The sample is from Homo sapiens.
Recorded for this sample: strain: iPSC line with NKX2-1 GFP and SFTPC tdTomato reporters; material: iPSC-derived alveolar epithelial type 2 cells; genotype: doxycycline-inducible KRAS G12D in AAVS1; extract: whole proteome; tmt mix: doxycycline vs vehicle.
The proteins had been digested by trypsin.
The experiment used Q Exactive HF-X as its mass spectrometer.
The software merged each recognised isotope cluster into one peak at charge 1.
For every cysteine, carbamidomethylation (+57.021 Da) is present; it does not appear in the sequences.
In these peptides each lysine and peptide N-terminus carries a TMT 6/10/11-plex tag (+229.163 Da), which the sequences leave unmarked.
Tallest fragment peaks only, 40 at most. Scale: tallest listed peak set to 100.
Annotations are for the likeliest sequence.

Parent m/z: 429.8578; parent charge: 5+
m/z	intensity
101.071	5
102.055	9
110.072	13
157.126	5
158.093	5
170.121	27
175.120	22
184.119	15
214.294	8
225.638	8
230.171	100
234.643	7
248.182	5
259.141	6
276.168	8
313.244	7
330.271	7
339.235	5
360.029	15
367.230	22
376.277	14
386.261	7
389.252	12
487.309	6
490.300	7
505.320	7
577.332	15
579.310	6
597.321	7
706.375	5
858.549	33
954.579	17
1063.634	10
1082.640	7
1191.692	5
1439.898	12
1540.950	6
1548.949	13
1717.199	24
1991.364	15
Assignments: imm. Q 101.07, imm. E 102.06, imm. H 110.07, y1-NH3 158.09, y1 175.12, b1^2 184.12, b2-H2O^2 225.64, cleaved tag 230.17, b2^2 234.64, y2-NH3 259.14, y2 276.17, a1 339.24, b1 367.23, y3 389.25, int. EK 487.31, y4 490.30, y5 577.33, b3-H2O 579.31, b3 597.32, y6 706.38, b4 954.58, y7 1063.63, b5 1082.64, y8 1191.69, b6 1439.90, y9 1548.95
Top candidate: HTEKQKESTLTR (confidence 99%)
PTMs: only the fixed ones; Precursor mass error: +0.2 ppm; Intensity explained: 66%; Backbone bonds with an ion: 11 of 11; Protein's organism: Homo sapiens; Observed mass: 2144.253 Da; Residues whose order the peaks leave open: none